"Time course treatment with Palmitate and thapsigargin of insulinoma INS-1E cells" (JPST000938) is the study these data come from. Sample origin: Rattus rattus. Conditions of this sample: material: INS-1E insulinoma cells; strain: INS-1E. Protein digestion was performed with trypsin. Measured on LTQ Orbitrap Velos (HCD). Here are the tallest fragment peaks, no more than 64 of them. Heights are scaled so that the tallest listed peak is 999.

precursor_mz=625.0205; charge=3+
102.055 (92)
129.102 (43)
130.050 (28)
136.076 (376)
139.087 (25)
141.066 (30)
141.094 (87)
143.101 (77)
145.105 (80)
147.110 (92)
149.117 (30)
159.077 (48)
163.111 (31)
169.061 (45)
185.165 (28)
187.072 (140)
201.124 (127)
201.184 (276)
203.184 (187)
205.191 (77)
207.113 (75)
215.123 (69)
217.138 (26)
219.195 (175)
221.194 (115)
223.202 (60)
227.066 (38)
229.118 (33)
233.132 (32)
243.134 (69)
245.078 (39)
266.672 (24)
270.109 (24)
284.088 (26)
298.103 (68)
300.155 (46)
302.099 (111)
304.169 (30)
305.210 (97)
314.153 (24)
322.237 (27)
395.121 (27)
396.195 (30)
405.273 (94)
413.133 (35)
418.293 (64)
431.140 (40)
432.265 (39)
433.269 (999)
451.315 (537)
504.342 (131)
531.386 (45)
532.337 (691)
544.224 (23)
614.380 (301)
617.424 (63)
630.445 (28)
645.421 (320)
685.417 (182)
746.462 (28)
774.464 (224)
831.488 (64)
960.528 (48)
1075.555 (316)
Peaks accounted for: 102.055 [imm(E)] | 136.076 [imm(Y)] | 159.077 [EG-CO internal] | 169.061 [EG-H2O internal] | 187.072 [EG internal] | 201.124 [DI-CO internal] | 227.066 [ED-H2O internal] | 229.118 [DI internal] | 243.134 [LE internal] | 245.078 [ED internal] | 284.088 [GED-H2O internal] | 300.155 [LEG internal] | 302.099 [GED internal] | 305.210 [cleaved tag] | 405.273 [a1] | 431.140 [EGED internal] | 433.269 [b1] | 451.315 [y1] | 504.342 [a2] | 532.337 [b2] | 614.380 [y2] | 617.424 [a3] | 645.421 [b3] | 685.417 [y3] | 746.462 [a4] | 774.464 [b4] | 831.488 [b5] | 960.528 [b6] | 1075.555 [b7]
Potential peptides:
* [iTRAQ8plex]-QVLEGEDIAYK[iTRAQ8plex], probability 0.99
PTMs: an iTRAQ 8-plex tag on the N-terminus and an iTRAQ 8-plex tag on K11 | Formula: C70[13C]14H137N19[15N]2O26 | Share of listed intensity explained: 71% | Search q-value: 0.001 | Protein match: Lamin B2 (Lmnb2, A0A8I5ZMS1) | Precursor neutral mass: 1872.040 Da